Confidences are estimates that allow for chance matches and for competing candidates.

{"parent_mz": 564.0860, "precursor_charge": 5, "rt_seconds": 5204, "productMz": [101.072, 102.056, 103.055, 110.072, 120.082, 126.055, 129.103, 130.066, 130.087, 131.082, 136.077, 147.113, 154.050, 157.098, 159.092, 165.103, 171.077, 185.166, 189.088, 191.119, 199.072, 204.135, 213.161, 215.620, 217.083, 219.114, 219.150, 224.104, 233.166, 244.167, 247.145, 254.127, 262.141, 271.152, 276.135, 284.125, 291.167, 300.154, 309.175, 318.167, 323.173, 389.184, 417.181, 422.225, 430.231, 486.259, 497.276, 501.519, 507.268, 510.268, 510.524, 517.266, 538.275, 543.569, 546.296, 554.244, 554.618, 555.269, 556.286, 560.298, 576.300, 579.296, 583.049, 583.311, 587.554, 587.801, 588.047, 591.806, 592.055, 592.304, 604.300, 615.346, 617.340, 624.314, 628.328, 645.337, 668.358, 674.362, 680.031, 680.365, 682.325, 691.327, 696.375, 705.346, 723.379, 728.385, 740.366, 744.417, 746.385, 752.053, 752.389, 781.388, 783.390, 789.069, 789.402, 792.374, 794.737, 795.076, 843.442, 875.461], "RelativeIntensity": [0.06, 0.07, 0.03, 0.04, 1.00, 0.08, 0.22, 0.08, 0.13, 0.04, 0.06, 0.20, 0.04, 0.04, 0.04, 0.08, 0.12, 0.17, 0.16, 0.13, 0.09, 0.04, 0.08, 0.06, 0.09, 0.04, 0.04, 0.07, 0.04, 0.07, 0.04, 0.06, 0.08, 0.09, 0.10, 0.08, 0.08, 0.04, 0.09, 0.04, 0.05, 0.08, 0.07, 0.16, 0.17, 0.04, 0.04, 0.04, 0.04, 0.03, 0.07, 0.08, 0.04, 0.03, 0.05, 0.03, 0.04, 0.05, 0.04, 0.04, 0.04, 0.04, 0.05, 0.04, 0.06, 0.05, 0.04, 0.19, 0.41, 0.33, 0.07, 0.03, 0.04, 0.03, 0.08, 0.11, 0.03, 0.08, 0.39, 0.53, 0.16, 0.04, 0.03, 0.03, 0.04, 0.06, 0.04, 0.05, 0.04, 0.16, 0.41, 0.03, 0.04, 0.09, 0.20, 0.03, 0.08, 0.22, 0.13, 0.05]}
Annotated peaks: 147.113 (y1 +K), 262.141 (y2 +D), 430.231 (y4 +PA), 215.620 (y4++), 517.266 (y5 +S), 604.300 (y6 +S), 705.346 (y7 +T), 792.374 (y8 +S), 628.328 (y12++), 728.385 (y14++ +SL), 680.031 (y19+++), 752.053 (y21+++ +SE), 794.737 (y22+++ +Q), 538.275 (y25^5 +SAF), 217.083 (b2 +ES), 781.388 (b14++), 129.103 (y1-H2O), 130.087 (y1-NH3), 199.072 (b2-H2O), 417.181 (b4-H2O), 102.056 (a1), 189.088 (a2), 284.125 (PAD internal), 101.072 (Q immonium), 110.072 (H immonium), 120.082 (F immonium), 680.365 (y19+++ isotope), 752.389 (y21+++ isotope), 795.076 (y22+++ isotope)
Top candidate: ESAFQSEPRISESLVRHASTSSPADK, probability 0.99
Monoisotopic mass: 2815.3737 Da
Precursor error: +7.1 ppm
Share of listed intensity explained: 48%
Bonds covered: 14 of 25
From protein: E3 ubiquitin-protein ligase UBR4 (UBR4, Q5T4S7)
Location: 1742-1767
Neutral mass: 2815.394 Da
Order not fixed by the main ion series: A3-F4, S6-E7, P8-E12, S13-L14, V15-A18, P23-A24

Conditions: The sample is from Homo sapiens. Conditions of this sample: method: Q Exactive, LC-MS/MS. Digest: trypsin. Ions fragmented via HCD.